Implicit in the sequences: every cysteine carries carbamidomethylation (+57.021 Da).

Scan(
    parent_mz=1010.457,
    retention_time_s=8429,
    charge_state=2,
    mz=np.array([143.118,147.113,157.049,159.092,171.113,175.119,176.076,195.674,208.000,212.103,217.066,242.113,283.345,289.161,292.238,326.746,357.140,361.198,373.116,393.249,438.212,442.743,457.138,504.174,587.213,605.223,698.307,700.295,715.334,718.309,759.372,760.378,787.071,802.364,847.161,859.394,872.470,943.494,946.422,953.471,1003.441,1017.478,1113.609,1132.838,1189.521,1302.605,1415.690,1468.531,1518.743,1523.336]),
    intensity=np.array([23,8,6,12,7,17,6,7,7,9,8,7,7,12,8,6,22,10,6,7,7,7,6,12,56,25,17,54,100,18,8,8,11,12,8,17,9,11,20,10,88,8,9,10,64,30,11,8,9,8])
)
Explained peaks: y1 at 175.119 | y2 at 361.198 | y5 at 715.334 | y6 at 802.364 | y7 at 859.394 | y8 at 946.422 | y9 at 1003.441 | y10 at 1189.521 | y11 at 1302.605 | y12 at 1415.690 | b2 at 242.113 | b3 at 357.140 | b4 at 504.174 | b5 at 605.223 | b6 at 718.309 | b8 at 1017.478 | y5-NH3 at 698.307 | b5-H2O at 587.213 | b6-H2O at 700.295 | b8-CH4SO at 953.471 | Imm-W at 159.092
Proposed peptide: [+42.0106]-AQDM[+15.9949]TLLWGSGSPPCWR
Posterior probability: 99%
Modifications: acetylation on the N-terminus and oxidation on M4 | Molecular formula: C88H130N24O27S2 | Calculated monoisotopic mass: 2018.8979 Da | Intensity explained: 71% | Backbone bonds with an ion: 13 of 16 | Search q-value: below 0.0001 | Source protein: Glutathione S-transferase rho (A0A8P4G7K0) | Measured neutral mass: 2018.899 Da | Order taken from the database: A1-Q2, P13-C15

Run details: Organism: Dicentrarchus labrax. Sample conditions: material: liver; time: 85 days of feeding. Digestion of the proteins employed trypsin. Acquisition instrument: Q Exactive.